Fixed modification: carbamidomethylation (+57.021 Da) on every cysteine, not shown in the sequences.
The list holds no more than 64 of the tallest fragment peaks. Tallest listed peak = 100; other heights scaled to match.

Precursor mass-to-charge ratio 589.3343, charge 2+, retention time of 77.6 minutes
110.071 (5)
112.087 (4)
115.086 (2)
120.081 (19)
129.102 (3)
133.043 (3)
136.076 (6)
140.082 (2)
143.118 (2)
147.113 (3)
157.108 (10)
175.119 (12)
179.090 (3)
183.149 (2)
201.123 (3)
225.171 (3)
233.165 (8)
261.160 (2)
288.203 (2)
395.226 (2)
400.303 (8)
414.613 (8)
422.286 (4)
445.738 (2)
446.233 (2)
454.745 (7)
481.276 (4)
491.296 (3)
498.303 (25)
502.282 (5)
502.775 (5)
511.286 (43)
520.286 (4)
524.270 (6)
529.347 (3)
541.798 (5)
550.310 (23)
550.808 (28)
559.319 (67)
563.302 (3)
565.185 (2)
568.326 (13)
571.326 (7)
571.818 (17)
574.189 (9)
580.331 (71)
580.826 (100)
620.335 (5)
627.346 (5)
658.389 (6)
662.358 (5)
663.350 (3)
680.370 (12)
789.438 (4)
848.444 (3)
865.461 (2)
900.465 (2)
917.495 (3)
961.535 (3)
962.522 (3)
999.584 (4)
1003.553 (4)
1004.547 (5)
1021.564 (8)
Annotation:
- y(1), 175.119
- y(2), 288.203
- y(4), 529.347
- y(5), 680.370
- y(7)++, 454.745
- y(8), 1021.564
- y(8)++, 511.286
- b(4), 498.303
- b(7)++, 445.738
- b(8), 1003.553
- b(8)++, 502.282
- y(1)-H2O, 157.108
- y(5)-H2O, 662.358
- y(5)-NH3, 663.350
- y(7)-NH3++, 446.233
- y(8)-NH3, 1004.547
- y(8)-NH3++, 502.775
- b(4)-NH3, 481.276
- precursor-H2O++, 580.331
- precursor-NH3++, 580.826
- imm. R-NH3, 112.087
First choice: RLLDELQLR plus a sodium ion in place of a proton (+21.982 Da), site not determined
Match confidence: 90%
Protein: Rod outer segment membrane protein 1 (ROM1, P52205) | Taxon: Bos taurus

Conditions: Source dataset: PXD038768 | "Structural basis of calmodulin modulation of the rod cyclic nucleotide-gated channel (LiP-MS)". Sample organism: Bos taurus. Sample conditions: material: rod outer segment membranes. The peptides come from proteins digested with trypsin. The measurements used Orbitrap Exploris 480 as the mass spectrometer and HCD for fragmentation.